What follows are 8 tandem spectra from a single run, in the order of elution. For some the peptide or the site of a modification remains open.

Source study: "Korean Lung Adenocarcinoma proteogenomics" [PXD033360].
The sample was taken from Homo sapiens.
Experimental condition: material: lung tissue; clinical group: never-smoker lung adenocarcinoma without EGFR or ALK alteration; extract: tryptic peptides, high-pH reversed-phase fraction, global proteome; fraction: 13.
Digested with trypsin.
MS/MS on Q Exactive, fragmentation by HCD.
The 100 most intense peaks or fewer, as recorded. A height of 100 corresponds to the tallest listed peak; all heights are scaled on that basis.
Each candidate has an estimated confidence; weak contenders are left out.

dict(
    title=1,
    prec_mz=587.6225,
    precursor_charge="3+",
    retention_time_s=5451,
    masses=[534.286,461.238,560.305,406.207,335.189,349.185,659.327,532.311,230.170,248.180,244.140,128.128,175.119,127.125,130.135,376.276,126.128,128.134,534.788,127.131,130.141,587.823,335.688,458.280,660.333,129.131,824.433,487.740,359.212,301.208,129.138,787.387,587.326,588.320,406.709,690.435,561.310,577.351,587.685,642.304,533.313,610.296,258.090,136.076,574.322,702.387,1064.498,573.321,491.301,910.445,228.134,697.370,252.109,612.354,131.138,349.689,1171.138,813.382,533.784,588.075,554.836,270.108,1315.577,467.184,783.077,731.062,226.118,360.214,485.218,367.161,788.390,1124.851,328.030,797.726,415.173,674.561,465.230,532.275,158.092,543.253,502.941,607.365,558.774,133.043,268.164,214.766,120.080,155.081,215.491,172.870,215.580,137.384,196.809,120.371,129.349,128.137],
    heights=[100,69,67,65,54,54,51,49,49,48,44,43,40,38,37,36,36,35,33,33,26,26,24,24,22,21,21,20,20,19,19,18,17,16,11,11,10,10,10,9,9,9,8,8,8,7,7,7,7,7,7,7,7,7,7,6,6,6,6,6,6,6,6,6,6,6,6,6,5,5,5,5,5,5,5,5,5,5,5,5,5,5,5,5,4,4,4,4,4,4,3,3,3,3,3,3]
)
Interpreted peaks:
y1	175.119
y5	659.327
y6	787.387
y8	1064.498
b1	301.208
b2	461.238
b3	560.305
b4	697.370
b4^2+	349.185
b5^2+	406.207
b6^2+	487.740
y1-NH3	158.092
y5-NH3	642.304
b7-NH3^2+	543.253
a3	532.311
internal QP	226.118
internal VQ	228.134
internal HN	252.109
internal PC(cam)	258.090
internal HNY	415.173
internal QPC(cam)V	485.218
Imm-C(cam)	133.043
Imm-Y	136.076
intact tag	230.170
tag reporter	126.128
tag reporter	127.125
tag reporter	127.131
tag reporter	128.128
tag reporter	128.134
tag reporter	128.137
tag reporter	129.131
tag reporter	129.138
tag reporter	130.135
tag reporter	130.141
tag reporter	131.138
b4^2+ isotope	349.689
b5^2+ isotope	406.709
a3 isotope	533.313
b3 isotope	561.310
y5 isotope	660.333
y6 isotope	788.390
Ranked matches:
1. (tmt)-AC(cam)VHNYQPC(cam)VQR, confident
Elemental formula: C71[13C]4H118N23[15N]O21S2
Source protein: Endoplasmic reticulum aminopeptidase 1 (ERAP1, Q9NZ08)
Residues: 735-746

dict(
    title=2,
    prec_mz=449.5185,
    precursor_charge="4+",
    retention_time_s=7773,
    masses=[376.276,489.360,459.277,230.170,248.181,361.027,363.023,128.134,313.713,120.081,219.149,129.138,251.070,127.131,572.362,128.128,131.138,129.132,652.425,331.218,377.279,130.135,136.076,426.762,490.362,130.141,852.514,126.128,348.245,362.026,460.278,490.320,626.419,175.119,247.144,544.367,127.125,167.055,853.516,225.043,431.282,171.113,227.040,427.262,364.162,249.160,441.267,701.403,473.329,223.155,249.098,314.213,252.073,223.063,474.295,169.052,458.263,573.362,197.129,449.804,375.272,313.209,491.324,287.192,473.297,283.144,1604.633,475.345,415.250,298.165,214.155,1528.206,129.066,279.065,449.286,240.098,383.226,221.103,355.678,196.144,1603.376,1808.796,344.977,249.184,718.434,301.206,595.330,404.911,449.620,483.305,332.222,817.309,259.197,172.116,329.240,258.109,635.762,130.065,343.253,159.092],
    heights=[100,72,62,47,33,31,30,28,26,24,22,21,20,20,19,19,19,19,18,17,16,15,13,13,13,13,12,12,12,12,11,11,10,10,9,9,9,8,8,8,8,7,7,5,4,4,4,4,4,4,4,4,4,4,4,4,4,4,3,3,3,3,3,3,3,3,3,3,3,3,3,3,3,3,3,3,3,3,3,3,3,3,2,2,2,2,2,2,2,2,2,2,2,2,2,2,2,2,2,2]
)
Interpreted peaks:
y1	376.276
y2	489.360
y3	626.419
y3^2+	313.713
y5	852.514
y5^2+	426.762
y6^2+	483.305
b1	331.218
b2	459.277
b3	572.362
b4	701.403
y6-H2O^2+	474.295
b2-H2O	441.267
a2	431.282
a3	544.367
internal EQ-H2O	240.098
internal EQ	258.109
internal PEH	364.162
intact tag	230.170
tag reporter	126.128
tag reporter	127.125
tag reporter	127.131
tag reporter	128.128
tag reporter	128.134
tag reporter	129.132
tag reporter	129.138
tag reporter	130.135
tag reporter	130.141
tag reporter	131.138
y3^2+ isotope	314.213
b1 isotope	332.222
y1 isotope	377.279
y5^2+ isotope	427.262
b2 isotope	460.278
y2 isotope	490.362
b3 isotope	573.362
y5 isotope	853.516
Ranked matches:
1. (tmt)-TQLEQLPEHIK(tmt) isolated at M+1, confident
Elemental formula: C75[13C]8H138N18[15N]2O23
Source protein: Small ribosomal subunit protein uS10m (MRPS10, P82664)
Residues: 175-185

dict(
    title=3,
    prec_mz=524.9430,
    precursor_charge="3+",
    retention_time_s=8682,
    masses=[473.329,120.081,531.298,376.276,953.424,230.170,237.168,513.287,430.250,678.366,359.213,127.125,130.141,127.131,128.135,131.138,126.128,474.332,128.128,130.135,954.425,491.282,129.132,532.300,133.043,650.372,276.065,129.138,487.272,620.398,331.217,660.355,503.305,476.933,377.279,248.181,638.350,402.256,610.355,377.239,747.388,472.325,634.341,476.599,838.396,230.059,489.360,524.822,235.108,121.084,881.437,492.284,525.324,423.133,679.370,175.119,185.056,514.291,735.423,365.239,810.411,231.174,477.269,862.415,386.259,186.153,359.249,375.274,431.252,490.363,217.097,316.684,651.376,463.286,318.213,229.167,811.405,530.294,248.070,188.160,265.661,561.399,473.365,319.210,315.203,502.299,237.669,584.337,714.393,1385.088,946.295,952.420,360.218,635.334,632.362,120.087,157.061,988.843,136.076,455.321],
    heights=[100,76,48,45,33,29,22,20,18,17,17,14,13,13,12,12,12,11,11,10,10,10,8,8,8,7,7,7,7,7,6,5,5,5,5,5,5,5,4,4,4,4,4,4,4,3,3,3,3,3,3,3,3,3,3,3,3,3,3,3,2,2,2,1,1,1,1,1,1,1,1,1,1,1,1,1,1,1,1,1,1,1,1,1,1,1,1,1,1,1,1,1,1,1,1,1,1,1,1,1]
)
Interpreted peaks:
y1	376.276
y2	473.329
y2^2+	237.168
y3	620.398
y4	735.423
b1	359.213
b2	430.250
b3	531.298
b4	678.366
b5	838.396
b6	953.424
y1-NH3	359.249
y2-H2O	455.321
b3-H2O	513.287
b4-H2O	660.355
a1	331.217
a2	402.256
a3	503.305
a4	650.372
internal C(cam)D-CO	248.070
internal C(cam)D	276.065
internal FC(cam)D	423.133
Imm-F	120.081
Imm-C(cam)	133.043
intact tag	230.170
tag reporter	126.128
tag reporter	127.125
tag reporter	127.131
tag reporter	128.128
tag reporter	128.135
tag reporter	129.132
tag reporter	129.138
tag reporter	130.135
tag reporter	130.141
tag reporter	131.138
Imm-F isotope	121.084
intact tag isotope	231.174
y2^2+ isotope	237.669
b1 isotope	360.218
y1 isotope	377.279
b2 isotope	431.252
y2 isotope	474.332
b3-H2O isotope	514.291
b3 isotope	532.300
a4 isotope	651.376
b4 isotope	679.370
b6 isotope	954.425
Ranked matches:
1. (tmt)-EATFC(cam)DFPK(tmt), confident
Elemental formula: C66[13C]8H111N13[15N]2O20S
Source protein: Complement factor H-related protein 1 (CFHR1, Q03591)
Residues: 19-27

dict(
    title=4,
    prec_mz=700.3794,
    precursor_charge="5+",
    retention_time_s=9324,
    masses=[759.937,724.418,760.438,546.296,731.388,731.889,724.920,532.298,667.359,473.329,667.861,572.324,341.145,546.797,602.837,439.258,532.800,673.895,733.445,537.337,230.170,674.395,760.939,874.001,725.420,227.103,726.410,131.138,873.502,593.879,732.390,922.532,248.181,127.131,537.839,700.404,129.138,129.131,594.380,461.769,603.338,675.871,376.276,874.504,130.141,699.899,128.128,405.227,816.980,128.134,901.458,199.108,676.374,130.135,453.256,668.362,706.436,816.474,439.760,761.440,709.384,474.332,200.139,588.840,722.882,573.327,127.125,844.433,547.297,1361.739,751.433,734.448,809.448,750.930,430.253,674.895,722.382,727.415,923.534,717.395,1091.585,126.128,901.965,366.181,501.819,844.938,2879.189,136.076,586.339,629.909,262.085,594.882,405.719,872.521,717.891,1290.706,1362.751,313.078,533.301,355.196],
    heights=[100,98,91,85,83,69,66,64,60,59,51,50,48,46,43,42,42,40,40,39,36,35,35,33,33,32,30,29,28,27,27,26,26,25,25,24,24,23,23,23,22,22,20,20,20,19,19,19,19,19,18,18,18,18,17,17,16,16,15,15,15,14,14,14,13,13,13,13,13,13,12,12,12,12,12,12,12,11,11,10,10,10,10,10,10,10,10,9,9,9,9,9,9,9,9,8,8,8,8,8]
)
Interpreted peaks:
y1	376.276
y2	473.329
y4	733.445
y6^2+	501.819
y7^2+	537.337
y8^2+	593.879
y9^2+	673.895
y10^2+	724.418
y11^2+	759.937
y12^2+	816.474
y13^2+	873.502
b3	572.324
b4	709.384
b4^2+	355.196
y5-NH3	872.521
y11-H2O^2+	750.930
b7-CH4SO	1091.585
internal PEN	341.145
Imm-Y	136.076
intact tag	230.170
tag reporter	126.128
tag reporter	127.125
tag reporter	127.131
tag reporter	128.128
tag reporter	128.134
tag reporter	129.131
tag reporter	129.138
tag reporter	130.135
tag reporter	130.141
tag reporter	131.138
y2 isotope	474.332
y7^2+ isotope	537.839
b3 isotope	573.327
y8^2+ isotope	594.380
y8^2+ 2nd isotope	594.882
y9^2+ isotope	674.395
y9^2+ 2nd isotope	674.895
y10^2+ isotope	724.920
y10^2+ 2nd isotope	725.420
y4 isotope	734.448
y11-H2O^2+ isotope	751.433
y11^2+ isotope	760.438
y11^2+ 2nd isotope	760.939
y11^2+ 3rd isotope	761.440
y12^2+ isotope	816.980
y13^2+ isotope	874.001
y13^2+ 2nd isotope	874.504
Ranked matches:
1. (tmt)-NIDHM(ox)LWLEQPENIATC(cam)IALRPYPK(tmt) isolated at M+1, leaning

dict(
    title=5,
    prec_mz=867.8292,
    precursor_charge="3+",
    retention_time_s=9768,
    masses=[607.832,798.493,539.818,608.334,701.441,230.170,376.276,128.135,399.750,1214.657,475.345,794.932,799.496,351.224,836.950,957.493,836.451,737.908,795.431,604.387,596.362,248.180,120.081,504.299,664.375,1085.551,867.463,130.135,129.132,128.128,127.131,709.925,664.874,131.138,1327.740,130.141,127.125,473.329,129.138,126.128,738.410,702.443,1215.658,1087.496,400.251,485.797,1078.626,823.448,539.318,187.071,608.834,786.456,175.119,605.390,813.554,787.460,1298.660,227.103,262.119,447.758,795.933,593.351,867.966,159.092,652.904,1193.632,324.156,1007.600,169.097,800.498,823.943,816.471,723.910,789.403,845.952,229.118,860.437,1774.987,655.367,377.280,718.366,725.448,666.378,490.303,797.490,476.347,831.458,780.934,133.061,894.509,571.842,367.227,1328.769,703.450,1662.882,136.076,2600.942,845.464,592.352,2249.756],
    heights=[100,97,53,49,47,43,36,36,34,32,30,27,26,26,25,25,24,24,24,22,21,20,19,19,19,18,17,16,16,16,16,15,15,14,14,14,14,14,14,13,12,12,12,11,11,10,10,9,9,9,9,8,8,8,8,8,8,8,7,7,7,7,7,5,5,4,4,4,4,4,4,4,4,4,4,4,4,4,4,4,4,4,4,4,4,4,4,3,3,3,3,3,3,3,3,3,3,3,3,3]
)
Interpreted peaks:
y1	376.276
y2	475.345
y3	604.387
y4	701.441
y4^2+	351.224
y5	798.493
y5^2+	399.750
b7^2+	485.797
b9	1214.657
b9^2+	607.832
b10	1327.740
b10^2+	664.375
b11^2+	737.908
b12^2+	794.932
b5-NH3	725.448
b10-H2O^2+	655.367
b13-H2O^2+	836.451
internal PE	227.103
internal VE	229.118
internal FN	262.119
internal PPE	324.156
Imm-F	120.081
intact tag	230.170
tag reporter	126.128
tag reporter	127.125
tag reporter	127.131
tag reporter	128.128
tag reporter	128.135
tag reporter	129.132
tag reporter	129.138
tag reporter	130.135
tag reporter	130.141
tag reporter	131.138
y1 isotope	377.280
y5^2+ isotope	400.251
y2 isotope	476.347
y3 isotope	605.390
b9^2+ isotope	608.334
b9^2+ 2nd isotope	608.834
b10^2+ isotope	664.874
y4 isotope	702.443
y4 2nd isotope	703.450
b11^2+ isotope	738.410
b12^2+ isotope	795.431
b12^2+ 2nd isotope	795.933
y5 isotope	799.496
y5 2nd isotope	800.498
b13-H2O^2+ isotope	836.950
b9 isotope	1215.658
Ranked matches:
1. (tmt)-RSGLVVEEDLFNTLPPEVK(tmt) isolated at M+1, confident
Elemental formula: C112[13C]8H196N26[15N]2O35
Source protein: Volume-regulated anion channel subunit LRRC8A (LRRC8A, Q8IWT6)
Residues: 781-799

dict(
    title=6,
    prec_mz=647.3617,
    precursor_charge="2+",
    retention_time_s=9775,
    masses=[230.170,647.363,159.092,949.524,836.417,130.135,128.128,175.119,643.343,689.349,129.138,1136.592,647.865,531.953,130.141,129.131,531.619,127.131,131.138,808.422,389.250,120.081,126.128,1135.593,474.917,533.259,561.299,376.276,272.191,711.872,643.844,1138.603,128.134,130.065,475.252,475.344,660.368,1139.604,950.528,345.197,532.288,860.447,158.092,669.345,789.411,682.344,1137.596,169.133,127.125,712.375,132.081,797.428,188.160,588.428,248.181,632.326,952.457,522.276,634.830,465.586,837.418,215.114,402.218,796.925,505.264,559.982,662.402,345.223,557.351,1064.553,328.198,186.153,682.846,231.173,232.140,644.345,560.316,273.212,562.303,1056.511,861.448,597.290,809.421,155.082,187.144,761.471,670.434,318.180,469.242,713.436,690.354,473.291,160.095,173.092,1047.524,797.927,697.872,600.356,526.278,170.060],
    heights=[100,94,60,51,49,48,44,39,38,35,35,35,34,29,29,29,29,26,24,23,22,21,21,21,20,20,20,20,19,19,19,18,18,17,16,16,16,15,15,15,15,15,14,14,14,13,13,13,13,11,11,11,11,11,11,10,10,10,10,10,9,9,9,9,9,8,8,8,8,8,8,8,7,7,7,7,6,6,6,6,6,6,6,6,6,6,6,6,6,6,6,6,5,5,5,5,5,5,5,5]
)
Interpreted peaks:
y1	175.119
y2	232.140
y3	345.223
y6	662.402
y7	761.471
y9	949.524
b1	345.197
b2	402.218
b3	533.259
b4	632.326
b5	689.349
b6	836.417
y1-NH3	158.092
y2-NH3	215.114
y3-NH3	328.198
a3	505.264
a6	808.422
precursor^2+	647.363
internal GFI	318.180
Imm-F	120.081
intact tag	230.170
tag reporter	126.128
tag reporter	127.125
tag reporter	127.131
tag reporter	128.128
tag reporter	128.134
tag reporter	129.131
tag reporter	129.138
tag reporter	130.135
tag reporter	130.141
tag reporter	131.138
intact tag isotope	231.173
precursor^2+ isotope	647.865
b5 isotope	690.354
a6 isotope	809.421
b6 isotope	837.418
y9 isotope	950.528
Ranked matches:
1. (tmt)-DGMVGFIIGR, confident
Elemental formula: C55[13C]4H97N14[15N]O15S
Source protein: Far upstream element-binding protein 1 (FUBP1, Q96AE4)
Residues: 109-118

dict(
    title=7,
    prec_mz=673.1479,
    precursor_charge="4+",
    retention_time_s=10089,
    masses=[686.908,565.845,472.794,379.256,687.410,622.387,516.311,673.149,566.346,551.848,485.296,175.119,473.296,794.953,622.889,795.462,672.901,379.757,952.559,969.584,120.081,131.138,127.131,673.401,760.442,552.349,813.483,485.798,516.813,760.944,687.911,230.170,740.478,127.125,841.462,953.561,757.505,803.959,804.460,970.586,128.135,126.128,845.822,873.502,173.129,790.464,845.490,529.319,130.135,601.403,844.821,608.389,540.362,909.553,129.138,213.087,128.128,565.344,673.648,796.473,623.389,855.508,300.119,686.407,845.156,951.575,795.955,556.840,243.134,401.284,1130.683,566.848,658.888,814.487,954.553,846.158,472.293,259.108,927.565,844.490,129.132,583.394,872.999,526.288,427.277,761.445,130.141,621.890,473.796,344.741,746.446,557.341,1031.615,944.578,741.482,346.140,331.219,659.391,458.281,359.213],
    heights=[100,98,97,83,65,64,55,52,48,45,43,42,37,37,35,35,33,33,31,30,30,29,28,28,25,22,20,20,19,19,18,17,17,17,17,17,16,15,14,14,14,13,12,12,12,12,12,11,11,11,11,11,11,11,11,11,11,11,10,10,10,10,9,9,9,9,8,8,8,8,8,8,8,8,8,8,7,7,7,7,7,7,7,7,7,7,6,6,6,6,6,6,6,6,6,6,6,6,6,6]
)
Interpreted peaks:
y1	175.119
y2	331.219
y6	757.505
y6^2+	379.256
y8	969.584
y8^2+	485.296
y11^2+	658.888
y15^2+	872.999
b1	359.213
b4	944.578
b4^2+	472.794
b5	1031.615
b5^2+	516.311
b6	1130.683
b6^2+	565.845
b7^2+	622.387
b8^2+	686.908
b9^2+	760.442
b10^2+	803.959
y3-NH3	427.277
y4-NH3	540.362
y6-NH3	740.478
y7-NH3	855.508
y8-H2O	951.575
y8-NH3	952.559
b6-H2O^2+	556.840
b10-H2O^2+	794.953
precursor^4+	672.901
internal PD	213.087
internal IE	243.134
internal PDS	300.119
internal PDSLL	526.288
Imm-F	120.081
intact tag	230.170
tag reporter	126.128
tag reporter	127.125
tag reporter	127.131
tag reporter	128.128
tag reporter	128.135
tag reporter	129.132
tag reporter	129.138
tag reporter	130.135
tag reporter	130.141
tag reporter	131.138
y6^2+ isotope	379.757
b4^2+ isotope	473.296
b4^2+ 2nd isotope	473.796
y8^2+ isotope	485.798
b5^2+ isotope	516.813
b6-H2O^2+ isotope	557.341
b6^2+ isotope	566.346
b6^2+ 2nd isotope	566.848
b7^2+ isotope	622.889
b7^2+ 2nd isotope	623.389
y11^2+ isotope	659.391
precursor^4+ isotope	673.149
precursor^4+ 2nd isotope	673.401
precursor^4+ 3rd isotope	673.648
b8^2+ isotope	687.410
b8^2+ 2nd isotope	687.911
y6-NH3 isotope	741.482
b9^2+ isotope	760.944
b9^2+ 2nd isotope	761.445
b10-H2O^2+ isotope	795.462
b10^2+ isotope	804.460
y15^2+ isotope	873.502
y8-NH3 isotope	953.561
y8 isotope	970.586
Ranked matches:
1. (tmt)-EK(tmt)LDSVIEFSIPDSLLIRR isolated at M+1, confident
Elemental formula: C116[13C]8H208N28[15N]2O35
Source protein: Adenylate kinase 2, mitochondrial (AK2, P54819)
Residues: 120-138

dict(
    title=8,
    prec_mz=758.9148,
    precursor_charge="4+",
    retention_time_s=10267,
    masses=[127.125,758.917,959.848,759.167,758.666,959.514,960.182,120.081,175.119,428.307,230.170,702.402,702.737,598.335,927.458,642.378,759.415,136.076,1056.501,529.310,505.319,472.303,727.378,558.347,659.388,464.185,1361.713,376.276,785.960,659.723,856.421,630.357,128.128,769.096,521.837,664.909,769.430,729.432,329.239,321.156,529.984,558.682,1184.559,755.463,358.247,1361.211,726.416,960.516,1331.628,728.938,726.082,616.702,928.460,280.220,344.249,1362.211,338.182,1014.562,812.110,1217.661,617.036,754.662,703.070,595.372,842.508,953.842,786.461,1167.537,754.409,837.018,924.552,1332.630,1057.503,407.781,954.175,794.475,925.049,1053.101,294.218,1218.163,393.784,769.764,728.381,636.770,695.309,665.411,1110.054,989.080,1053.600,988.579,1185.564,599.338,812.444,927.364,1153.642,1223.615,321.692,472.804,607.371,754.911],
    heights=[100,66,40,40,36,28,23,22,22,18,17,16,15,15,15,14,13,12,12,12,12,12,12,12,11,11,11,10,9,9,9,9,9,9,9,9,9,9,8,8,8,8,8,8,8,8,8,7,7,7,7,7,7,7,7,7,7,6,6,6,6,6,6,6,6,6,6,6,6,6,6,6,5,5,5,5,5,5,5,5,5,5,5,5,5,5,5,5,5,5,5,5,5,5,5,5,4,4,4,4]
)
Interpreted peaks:
y1	175.119
y2	338.182
y4	598.335
y5	727.378
y6	856.421
y7	927.458
y8	1056.501
y9	1184.559
y10	1331.628
b1^2+	294.218
b2^2+	358.247
b3^2+	407.781
b4^2+	472.303
b5^2+	521.837
b6^2+	595.372
b9^2+	794.475
b9^3+	529.984
b11^2+	924.552
b11^3+	616.702
b12^2+	988.579
b12^3+	659.388
b13^2+	1053.101
b13^3+	702.402
b14^3+	726.082
b15^3+	769.096
b16^2+	1217.661
b16^3+	812.110
y2-NH3	321.156
y9-NH3	1167.537
b7-NH3^2+	664.909
b8-NH3^2+	728.938
b9-NH3^2+	785.960
b10-NH3^2+	842.508
precursor-NH3^4+	754.409
precursor^4+	758.666
Imm-F	120.081
Imm-Y	136.076
intact tag	230.170
tag reporter	127.125
tag reporter	128.128
b4^2+ isotope	472.804
y4 isotope	599.338
b11^3+ isotope	617.036
b12^3+ isotope	659.723
b7-NH3^2+ isotope	665.411
b13^3+ isotope	702.737
b13^3+ 2nd isotope	703.070
b14^3+ isotope	726.416
y5 isotope	728.381
precursor-NH3^4+ isotope	754.662
precursor-NH3^4+ 2nd isotope	754.911
precursor^4+ isotope	758.917
precursor^4+ 2nd isotope	759.167
precursor^4+ 3rd isotope	759.415
b15^3+ isotope	769.430
b15^3+ 2nd isotope	769.764
b9-NH3^2+ isotope	786.461
b16^3+ isotope	812.444
b11^2+ isotope	925.049
y7 isotope	928.460
b12^2+ isotope	989.080
b13^2+ isotope	1053.600
y8 isotope	1057.503
y9 isotope	1185.564
b16^2+ isotope	1218.163
y10 isotope	1332.630
Ranked matches:
1. (tmt)-K(tmt)QVEVFRQNLFQEAEEFLYR isolated at M+1, confident
Elemental formula: C134[13C]8H217N33[15N]2O38
Source protein: Proteasome activator complex subunit 2 (PSME2, Q9UL46)
Residues: 15-34